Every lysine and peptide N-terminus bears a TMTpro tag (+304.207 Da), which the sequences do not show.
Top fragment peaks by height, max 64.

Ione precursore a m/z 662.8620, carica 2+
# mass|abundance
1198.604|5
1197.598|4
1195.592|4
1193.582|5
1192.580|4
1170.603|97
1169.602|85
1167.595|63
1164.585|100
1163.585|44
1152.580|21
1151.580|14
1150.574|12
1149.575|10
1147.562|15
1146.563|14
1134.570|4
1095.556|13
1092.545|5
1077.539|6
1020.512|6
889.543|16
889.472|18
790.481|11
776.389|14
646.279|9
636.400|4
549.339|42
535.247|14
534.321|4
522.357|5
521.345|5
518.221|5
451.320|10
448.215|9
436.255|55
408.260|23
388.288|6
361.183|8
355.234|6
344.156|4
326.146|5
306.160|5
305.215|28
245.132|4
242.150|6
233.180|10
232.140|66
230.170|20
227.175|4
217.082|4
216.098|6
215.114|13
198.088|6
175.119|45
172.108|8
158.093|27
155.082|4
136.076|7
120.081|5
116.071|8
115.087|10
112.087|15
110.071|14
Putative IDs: {"MLLQSSEGR": "firm, 99%"}
Chemical formula: C49[13C]7H98N14[15N]2O18S | Mass error: -3.5 ppm | Bonds covered: 7 of 8 | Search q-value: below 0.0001 | Organism: Homo sapiens | Measured neutral mass: 1323.709 Da | Order taken from the database: L3-Q4
Fragment matches:
112.087  immonium R-NH3
158.093  y1-NH3
175.119  y1
215.114  y2-NH3
216.098  y4-NH3++
232.140  y2
305.215  cleaved tag
344.156  y3-NH3
355.234  internal LLQ
361.183  y3
408.260  a1
436.255  b1
448.215  y4
518.221  y5-NH3
521.345  a2
535.247  y5
549.339  b2
646.279  y6-NH3
776.389  y7
790.481  b4
889.472  y8

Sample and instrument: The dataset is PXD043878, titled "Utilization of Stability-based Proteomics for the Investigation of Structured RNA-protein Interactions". Origin (species): Homo sapiens. Proteins were digested with trypsin. The instrument was Orbitrap Exploris 480, and the fragmentation method was HCD.